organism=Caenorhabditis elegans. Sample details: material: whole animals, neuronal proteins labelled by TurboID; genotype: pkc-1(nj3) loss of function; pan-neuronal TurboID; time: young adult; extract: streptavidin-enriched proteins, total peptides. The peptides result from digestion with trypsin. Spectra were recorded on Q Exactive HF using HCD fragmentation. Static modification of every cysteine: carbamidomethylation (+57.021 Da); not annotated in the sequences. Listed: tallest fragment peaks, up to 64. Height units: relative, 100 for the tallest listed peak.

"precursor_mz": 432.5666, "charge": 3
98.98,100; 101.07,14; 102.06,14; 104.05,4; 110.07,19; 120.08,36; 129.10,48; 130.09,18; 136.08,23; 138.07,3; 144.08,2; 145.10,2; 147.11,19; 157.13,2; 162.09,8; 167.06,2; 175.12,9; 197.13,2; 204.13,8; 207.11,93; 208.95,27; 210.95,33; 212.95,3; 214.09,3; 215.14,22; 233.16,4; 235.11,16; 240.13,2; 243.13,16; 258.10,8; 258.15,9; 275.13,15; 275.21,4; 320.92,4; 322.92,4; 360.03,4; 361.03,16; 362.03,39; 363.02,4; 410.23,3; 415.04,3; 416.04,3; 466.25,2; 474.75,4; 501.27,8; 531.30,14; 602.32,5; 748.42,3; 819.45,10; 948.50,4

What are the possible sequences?
  SFLEATDKEKK (confidence 0.99)

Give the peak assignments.
immonium E at 102.06 | immonium F at 120.08 | y1-H2O at 129.10 | y1-NH3 at 130.09 | y1 at 147.11 | a2 at 207.11 | b2 at 235.11 | y2 at 275.21 | y7++ at 410.23 | y8++ at 474.75 | y9++ at 531.30 | y6 at 748.42 | y7 at 819.45 | y8 at 948.50

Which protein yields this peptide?
Intermediate filament protein ifb-1 (ifb-1, Q19289), residues 73 to 83.

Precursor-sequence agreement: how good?
We calculate m/z 432.5662, so the error is +0.8 ppm.

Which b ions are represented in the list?
b2.